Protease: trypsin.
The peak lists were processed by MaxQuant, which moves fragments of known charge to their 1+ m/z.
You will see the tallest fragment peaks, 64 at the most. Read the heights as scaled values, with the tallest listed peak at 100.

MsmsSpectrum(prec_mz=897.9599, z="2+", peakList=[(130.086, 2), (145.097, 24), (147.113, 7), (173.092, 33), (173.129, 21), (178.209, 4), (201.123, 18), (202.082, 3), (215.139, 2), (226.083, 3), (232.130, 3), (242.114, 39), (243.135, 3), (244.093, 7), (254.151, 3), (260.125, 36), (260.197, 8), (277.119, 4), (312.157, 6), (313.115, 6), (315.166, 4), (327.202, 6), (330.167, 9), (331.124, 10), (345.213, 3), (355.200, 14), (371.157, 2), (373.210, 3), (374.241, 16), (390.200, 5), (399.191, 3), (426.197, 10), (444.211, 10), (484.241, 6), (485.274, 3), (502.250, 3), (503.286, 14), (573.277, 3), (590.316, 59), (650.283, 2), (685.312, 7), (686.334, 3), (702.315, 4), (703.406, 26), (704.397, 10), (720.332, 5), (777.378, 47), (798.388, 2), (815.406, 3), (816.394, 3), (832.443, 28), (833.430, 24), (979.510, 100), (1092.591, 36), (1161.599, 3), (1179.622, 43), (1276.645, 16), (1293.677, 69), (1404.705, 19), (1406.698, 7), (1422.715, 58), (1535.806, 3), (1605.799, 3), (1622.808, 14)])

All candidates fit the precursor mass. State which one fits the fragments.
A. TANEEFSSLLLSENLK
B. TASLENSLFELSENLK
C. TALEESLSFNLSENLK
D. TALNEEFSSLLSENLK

(B)
Matching the b and y ions to the spectrum gives 8 for A, 17 for B, 8 for C and 8 for D.

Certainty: 0.99
Annotated peaks:
y1-NH3: 130.086
a2: 145.097
y1: 147.113
b2: 173.092
int SL-CO: 173.129
int SL: 201.123
int NS: 202.082
int LE-CO: 215.139
int EN-H2O: 226.083
a3: 232.130
b3-H2O: 242.114
int LE: 243.135
int EN: 244.093
b3: 260.125
y2: 260.197
int FE: 277.119
int SLE-H2O: 312.157
int ENS-H2O: 313.115
int NSL: 315.166
int SLE: 330.167
int ENS: 331.124
a4: 345.213
b4-H2O: 355.200
b4: 373.210
y3: 374.241
int LFE: 390.200
int SLEN: 444.211
b5-H2O: 484.241
y4-H2O: 485.274
b5: 502.250
y4: 503.286
y5: 590.316
b7-H2O: 685.312
y6: 703.406
y7-NH3: 815.406
y7: 832.443
y8: 979.510
y9: 1092.591
y10: 1179.622
y11-NH3: 1276.645
y11: 1293.677
y12-H2O: 1404.705
y12: 1422.715
y13: 1535.806
y14-NH3: 1605.799